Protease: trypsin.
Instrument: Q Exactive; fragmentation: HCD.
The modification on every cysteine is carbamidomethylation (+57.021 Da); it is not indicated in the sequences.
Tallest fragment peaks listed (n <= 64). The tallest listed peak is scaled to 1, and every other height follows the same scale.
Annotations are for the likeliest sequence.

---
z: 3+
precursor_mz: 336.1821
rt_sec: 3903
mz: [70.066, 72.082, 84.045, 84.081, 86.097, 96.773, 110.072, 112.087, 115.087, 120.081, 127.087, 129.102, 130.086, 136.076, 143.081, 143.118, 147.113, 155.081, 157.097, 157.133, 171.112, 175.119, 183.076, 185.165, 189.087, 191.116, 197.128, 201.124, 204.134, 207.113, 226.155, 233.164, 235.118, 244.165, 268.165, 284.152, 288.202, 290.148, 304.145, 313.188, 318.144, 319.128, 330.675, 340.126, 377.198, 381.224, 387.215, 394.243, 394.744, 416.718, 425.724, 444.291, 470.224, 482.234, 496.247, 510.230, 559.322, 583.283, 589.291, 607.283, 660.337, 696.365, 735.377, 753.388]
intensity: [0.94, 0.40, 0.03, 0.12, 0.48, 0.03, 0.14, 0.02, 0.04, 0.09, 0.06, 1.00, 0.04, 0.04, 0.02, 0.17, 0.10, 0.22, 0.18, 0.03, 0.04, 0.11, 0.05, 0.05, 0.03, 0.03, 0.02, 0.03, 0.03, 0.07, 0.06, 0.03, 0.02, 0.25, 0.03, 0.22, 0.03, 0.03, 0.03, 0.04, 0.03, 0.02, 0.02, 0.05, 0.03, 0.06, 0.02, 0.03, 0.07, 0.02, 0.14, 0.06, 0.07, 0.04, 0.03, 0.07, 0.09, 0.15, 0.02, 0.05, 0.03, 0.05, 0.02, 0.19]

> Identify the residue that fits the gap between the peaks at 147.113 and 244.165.
With a residue mass of 97.053, proline (P) matches the gap of 97.052.

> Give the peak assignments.
y1 +K = 147.11, y2 +P = 244.17, y3 +H = 381.22, y3++ = 191.12, y4 +D = 496.25, y5 +S = 583.28, y6 +L = 696.37, y7 +G = 753.39, y7++ = 377.20, y8++ +P = 425.72, y8+++ = 284.15, b2 +GV = 157.10, y1-NH3 = 130.09, y7-H2O = 735.38, y8-H2O++ = 416.72, a2 = 129.10, a3 = 226.16, internal PG-CO = 127.09, internal GL-CO = 143.12, internal PG = 155.08, internal GL = 171.11, internal VP = 197.13, internal LS = 201.12, internal HP = 235.12, internal PGL = 268.17, internal SDH = 340.13, internal PGLSD = 470.22, internal PGLSDH = 607.28, P immonium = 70.07, V immonium = 72.08, K-NH3 immonium = 84.08, L/I immonium = 86.10, H immonium = 110.07

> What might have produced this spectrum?
GVPGLSDHPK [99%]